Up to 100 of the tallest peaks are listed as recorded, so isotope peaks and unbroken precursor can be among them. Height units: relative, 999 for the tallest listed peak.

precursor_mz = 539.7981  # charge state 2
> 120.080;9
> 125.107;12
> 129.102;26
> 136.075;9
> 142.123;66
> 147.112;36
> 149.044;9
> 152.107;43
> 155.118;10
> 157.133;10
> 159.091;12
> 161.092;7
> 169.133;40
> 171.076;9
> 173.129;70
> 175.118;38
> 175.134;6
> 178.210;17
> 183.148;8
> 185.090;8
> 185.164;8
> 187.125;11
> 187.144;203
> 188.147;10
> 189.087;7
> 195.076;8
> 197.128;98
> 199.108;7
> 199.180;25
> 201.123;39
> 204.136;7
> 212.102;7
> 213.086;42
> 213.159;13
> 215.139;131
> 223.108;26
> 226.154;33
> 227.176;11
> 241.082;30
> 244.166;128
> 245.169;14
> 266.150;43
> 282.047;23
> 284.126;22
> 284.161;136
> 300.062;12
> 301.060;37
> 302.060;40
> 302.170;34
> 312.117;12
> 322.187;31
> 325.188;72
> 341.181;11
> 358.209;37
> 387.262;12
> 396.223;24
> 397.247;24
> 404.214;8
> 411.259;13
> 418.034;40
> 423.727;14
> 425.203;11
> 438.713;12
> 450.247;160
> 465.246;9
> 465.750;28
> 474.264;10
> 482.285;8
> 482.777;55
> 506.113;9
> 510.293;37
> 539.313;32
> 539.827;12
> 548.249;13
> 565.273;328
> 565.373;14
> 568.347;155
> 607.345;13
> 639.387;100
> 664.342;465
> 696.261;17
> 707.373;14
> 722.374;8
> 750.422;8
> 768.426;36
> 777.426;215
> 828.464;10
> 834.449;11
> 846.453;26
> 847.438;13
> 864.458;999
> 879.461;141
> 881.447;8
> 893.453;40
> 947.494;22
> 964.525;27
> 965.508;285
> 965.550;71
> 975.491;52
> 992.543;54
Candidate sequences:
- LTSLVDQFR: 99%
Molecular formula: C48H79N13O15
Calculated mass: 1077.5819 Da
Error: -0.2 ppm
Share of listed intensity explained: 62%
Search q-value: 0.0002
Protein: Interaptin-like (LOC113497557, A0A7E5VX85)
Protein positions: 42-50
Protein's organism: Trichoplusia ni
Neutral mass: 1077.582 Da
What each peak is: 120.080 = Imm-F; 161.092 = TS-CO internal; 171.076 = TS-H2O internal; 173.129 = SL-CO internal; 175.118 = y1; 185.164 = LV-CO internal; 187.144 = a2; 188.147 = a2 isotope; 189.087 = TS internal; 197.128 = b2-H2O; 201.123 = SL internal; 213.159 = LV internal; 215.139 = b2; 284.161 = b3-H2O; 302.170 = b3; 322.187 = y2; 397.247 = b4-H2O; 423.727 = y7-H2O 2+; 450.247 = y3; 548.249 = y4-NH3; 565.273 = y4; 664.342 = y5; 777.426 = y6; 846.453 = y7-H2O; 847.438 = y7-NH3; 864.458 = y7; 947.494 = y8-H2O; 965.508 = y8

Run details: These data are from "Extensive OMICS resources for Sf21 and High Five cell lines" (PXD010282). Organisms in this study: Spodoptera frugiperda and Trichoplusia ni. Sample conditions: strain: High Five; material: cells; extract: tryptic peptides, high pH reversed-phase prefractionated; method: MaxQuant Andromeda peak list, HCD FTMS. The digesting enzyme was trypsin. Peaks come from MaxQuant's processed lists, in which most multiply charged fragments are given as 1+.